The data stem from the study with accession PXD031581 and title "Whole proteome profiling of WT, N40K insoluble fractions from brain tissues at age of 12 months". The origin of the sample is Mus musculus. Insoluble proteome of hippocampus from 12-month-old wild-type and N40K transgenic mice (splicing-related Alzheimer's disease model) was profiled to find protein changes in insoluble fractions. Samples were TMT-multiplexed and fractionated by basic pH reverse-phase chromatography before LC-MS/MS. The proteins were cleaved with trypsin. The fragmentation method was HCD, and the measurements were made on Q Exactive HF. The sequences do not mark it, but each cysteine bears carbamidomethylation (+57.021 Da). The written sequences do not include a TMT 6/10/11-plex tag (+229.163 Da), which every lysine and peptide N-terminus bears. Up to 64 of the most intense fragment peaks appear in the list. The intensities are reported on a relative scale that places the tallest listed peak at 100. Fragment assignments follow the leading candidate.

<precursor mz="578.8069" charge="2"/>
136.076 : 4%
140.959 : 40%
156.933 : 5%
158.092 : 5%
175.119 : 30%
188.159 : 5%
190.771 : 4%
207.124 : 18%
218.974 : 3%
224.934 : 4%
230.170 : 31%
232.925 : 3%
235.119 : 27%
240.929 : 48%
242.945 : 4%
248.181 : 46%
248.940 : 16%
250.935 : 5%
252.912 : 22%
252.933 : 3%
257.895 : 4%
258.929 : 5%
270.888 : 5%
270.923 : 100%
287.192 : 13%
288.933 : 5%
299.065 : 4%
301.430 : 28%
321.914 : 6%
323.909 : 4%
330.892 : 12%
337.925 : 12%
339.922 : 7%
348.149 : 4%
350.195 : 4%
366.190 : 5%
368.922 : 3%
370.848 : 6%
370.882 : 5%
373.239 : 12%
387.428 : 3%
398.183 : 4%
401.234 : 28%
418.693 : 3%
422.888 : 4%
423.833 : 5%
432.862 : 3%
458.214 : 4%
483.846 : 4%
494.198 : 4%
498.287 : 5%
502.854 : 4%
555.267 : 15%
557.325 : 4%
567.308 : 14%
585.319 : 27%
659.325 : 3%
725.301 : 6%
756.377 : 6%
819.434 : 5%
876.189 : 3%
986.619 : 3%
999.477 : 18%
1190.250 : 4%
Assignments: {"y1 +R": 175.119, "y5": 659.325, "y6 +P": 756.377, "b1 +G": 287.192, "b2 +N": 401.234, "b3 +P": 498.287, "b4 +S": 585.319, "b6 +PH": 819.434, "y1-NH3": 158.092, "y3-NH3": 458.214, "y4-NH3": 555.267, "b4-H2O": 567.308, "a2": 373.239, "a4": 557.325, "int. PHY": 398.183, "Imm-Y": 136.076, "cleaved tag": 230.170}
Candidates, best first:
- GNPSPHYR [0.99]
Elemental formula: C48[13C]4H78N15[15N]O14
Calculated mass: 1155.5988 Da
Backbone bonds with an ion: 6 of 7
Organism: Mus musculus
Observed mass: 1155.599 Da
Stretches of unproven order: P5-H6